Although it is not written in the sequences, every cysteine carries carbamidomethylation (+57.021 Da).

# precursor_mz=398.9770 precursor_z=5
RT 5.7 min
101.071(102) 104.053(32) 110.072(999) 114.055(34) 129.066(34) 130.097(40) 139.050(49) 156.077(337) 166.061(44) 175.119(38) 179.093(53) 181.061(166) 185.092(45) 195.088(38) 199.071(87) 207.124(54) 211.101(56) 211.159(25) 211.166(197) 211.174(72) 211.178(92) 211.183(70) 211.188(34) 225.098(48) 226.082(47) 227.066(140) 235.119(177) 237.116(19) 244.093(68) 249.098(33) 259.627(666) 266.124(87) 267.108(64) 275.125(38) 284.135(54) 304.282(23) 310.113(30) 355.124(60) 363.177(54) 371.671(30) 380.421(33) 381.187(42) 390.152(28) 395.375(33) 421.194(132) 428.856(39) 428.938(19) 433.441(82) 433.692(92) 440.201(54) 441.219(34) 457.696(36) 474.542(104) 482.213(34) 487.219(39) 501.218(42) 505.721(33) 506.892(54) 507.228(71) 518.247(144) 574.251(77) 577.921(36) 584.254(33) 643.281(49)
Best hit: QDQTPHHHMHSHPHQH
Match confidence: 0.99
Chemical formula: C83H115N33O24S | Precursor error: -1.4 ppm | Bond coverage: 12 of 15 | From protein: Cyclic AMP-responsive element-binding protein 5 (CREB5, Q02930) | Precursor neutral mass: 1989.849 Da | Residues the ladder does not order: Q1-D2, Q3-T4, S11-H12
Peak identities: [(101.071, "a1"), (104.053, "Imm-M"), (110.072, "Imm-H"), (156.077, "y1"), (207.124, "internal-PH-28"), (211.101, "y3^2"), (225.098, "internal-HS"), (226.082, "b2-18"), (227.066, "b2-17"), (235.119, "internal-PH"), (244.093, "b2"), (259.627, "y4^2"), (266.124, "y2-18"), (267.108, "y2-17"), (275.125, "internal-HH"), (284.135, "y2"), (355.124, "b3-17"), (363.177, "internal-PHQ"), (371.671, "y6^2"), (395.375, "prec-18^5"), (421.194, "y3"), (428.856, "y10^3"), (440.201, "y7^2"), (474.542, "y11^3"), (482.213, "b8-18^2"), (501.218, "y4-17"), (505.721, "y8^2"), (506.892, "y12^3"), (507.228, "y12^3 M+1"), (518.247, "y4"), (574.251, "y9^2")]

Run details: Biological source: Homo sapiens. The method of fragmentation was HCD.